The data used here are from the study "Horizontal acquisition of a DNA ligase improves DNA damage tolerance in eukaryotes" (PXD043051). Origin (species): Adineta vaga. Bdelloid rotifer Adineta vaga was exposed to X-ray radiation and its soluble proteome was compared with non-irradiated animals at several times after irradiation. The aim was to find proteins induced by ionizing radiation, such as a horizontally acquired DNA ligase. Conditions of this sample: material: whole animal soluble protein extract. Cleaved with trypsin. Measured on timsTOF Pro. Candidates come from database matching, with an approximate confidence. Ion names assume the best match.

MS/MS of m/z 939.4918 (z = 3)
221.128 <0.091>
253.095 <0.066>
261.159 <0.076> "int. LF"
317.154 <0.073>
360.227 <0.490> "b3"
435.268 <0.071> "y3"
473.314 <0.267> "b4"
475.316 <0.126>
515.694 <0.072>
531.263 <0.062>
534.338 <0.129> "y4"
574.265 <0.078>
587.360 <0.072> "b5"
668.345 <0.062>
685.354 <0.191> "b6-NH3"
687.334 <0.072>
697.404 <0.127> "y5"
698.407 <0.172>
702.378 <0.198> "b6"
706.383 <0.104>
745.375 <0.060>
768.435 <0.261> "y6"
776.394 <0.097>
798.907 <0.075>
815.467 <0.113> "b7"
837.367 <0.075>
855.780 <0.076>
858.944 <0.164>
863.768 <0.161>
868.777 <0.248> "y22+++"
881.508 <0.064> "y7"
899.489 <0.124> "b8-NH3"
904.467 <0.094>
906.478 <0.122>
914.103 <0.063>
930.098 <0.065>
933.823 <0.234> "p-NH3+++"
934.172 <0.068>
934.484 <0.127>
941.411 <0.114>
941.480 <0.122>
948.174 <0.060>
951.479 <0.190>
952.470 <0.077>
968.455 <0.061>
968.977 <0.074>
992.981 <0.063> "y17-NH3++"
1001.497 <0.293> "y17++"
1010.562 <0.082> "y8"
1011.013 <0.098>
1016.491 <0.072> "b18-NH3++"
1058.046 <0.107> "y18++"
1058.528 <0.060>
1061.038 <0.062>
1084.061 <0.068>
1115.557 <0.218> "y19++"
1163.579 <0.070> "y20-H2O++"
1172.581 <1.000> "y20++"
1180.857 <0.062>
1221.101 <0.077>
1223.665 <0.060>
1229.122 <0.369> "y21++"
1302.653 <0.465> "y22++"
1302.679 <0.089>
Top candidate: VLFLNDLTNAIEHDPNELAYVFLR [confident, 99%]
Calculated monoisotopic mass: 2815.4545 Da
Precursor error: -0.3 ppm
Intensity explained: 61%
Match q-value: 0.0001
Observed mass: 2815.454 Da
Residues the ladder does not order: V1-L2, T8-N16, F22-R24